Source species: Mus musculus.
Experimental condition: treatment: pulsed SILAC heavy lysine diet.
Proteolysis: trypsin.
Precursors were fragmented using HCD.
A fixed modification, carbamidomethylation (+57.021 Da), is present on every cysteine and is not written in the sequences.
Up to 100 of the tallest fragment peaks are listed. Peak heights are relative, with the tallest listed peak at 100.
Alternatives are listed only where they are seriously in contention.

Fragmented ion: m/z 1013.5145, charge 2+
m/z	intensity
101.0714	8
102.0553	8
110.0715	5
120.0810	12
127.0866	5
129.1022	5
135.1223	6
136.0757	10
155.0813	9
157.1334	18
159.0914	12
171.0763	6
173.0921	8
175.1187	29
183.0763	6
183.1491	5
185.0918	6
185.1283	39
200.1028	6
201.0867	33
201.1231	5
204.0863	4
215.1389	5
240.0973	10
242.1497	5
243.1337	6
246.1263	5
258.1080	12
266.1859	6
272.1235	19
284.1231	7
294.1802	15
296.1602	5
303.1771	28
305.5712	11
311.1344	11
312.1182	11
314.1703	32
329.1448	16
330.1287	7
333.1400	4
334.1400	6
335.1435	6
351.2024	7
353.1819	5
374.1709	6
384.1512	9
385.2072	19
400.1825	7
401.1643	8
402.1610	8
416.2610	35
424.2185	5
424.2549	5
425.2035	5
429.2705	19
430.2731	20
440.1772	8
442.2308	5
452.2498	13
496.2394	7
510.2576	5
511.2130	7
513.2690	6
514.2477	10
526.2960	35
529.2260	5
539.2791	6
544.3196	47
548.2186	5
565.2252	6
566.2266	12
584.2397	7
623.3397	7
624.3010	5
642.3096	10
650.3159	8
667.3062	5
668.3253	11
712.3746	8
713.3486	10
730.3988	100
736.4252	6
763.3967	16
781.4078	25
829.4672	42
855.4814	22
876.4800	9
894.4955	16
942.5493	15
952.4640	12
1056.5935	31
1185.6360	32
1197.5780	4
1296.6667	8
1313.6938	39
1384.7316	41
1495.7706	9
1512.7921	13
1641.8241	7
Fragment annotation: y1 at 175.1187; y2 at 303.1771; y3 at 416.2610; y4 at 544.3196; y5 at 730.3988; y6 at 829.4672; y7 at 942.5493; y8 at 1056.5935; y9 at 1185.6360; y10 at 1313.6938; y11 at 1384.7316; y12 at 1512.7921; y13 at 1641.8241; b2 at 185.1283; b3 at 314.1703; b4 at 385.2072; b5 at 514.2477; b6 at 642.3096; b7 at 713.3486; b11 at 1197.5780; y12-NH3 at 1495.7706; b3-H2O at 296.1602; b5-H2O at 496.2394; b6-H2O at 624.3010; a2 at 157.1334; int AE-CO at 173.0921; int AE-H2O at 183.0763; int QA at 200.1028; int AE at 201.0867; int EQ-H2O at 240.0973; int QL at 242.1497; int EQ at 258.1080; int AEA at 272.1235; int AEQ-H2O at 311.1344; int EAE-H2O at 312.1182; int AEQ at 329.1448; int EAE at 330.1287; int AEQA at 400.1825; int AEAE at 401.1643; immonium Q at 101.0714; immonium E at 102.0553; immonium W at 159.0914
Best candidate: LAEAEQAQENLVWQLQR (good, 90%)
Calculated mass: 2025.0280 Da
Error: -6.7 ppm
Bonds covered: 15 of 16
From protein: Coiled-coil domain-containing protein 194 (Ccdc194, A0A140LIT1)
Protein positions: 74-90
Organism: Mus musculus
Neutral mass: 2025.014 Da
Order not shown by the fragments: L1-A2